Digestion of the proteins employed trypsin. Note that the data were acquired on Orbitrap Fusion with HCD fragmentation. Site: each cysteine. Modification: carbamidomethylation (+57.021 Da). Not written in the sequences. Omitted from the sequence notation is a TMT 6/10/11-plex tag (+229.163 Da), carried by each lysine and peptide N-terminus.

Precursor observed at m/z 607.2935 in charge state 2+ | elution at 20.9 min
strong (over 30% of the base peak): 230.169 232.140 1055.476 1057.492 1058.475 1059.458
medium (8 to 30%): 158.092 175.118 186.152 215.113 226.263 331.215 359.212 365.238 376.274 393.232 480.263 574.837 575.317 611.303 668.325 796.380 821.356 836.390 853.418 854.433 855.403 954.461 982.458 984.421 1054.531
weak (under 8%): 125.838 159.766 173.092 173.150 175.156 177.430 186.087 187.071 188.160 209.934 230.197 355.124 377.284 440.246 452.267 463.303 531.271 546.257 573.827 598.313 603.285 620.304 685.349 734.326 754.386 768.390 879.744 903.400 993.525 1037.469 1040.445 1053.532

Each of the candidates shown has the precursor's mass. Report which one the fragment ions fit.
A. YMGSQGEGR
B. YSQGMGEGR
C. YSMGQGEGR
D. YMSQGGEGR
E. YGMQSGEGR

C, peptide YSMGQGEGR.

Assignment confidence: 99%
What each peak is:
  158.09 y1-NH3
  175.12 y1
  215.11 y2-NH3
  230.17 tag ion
  232.14 y2
  365.24 a1
  393.23 b1
  452.27 a2
  480.26 b2
  546.26 y5
  603.29 y6
  611.30 b3
  668.33 b4
  734.33 y7
  768.39 a5
  796.38 b5
  821.36 y8
  836.39 b6-NH3
  853.42 b6
  982.46 b7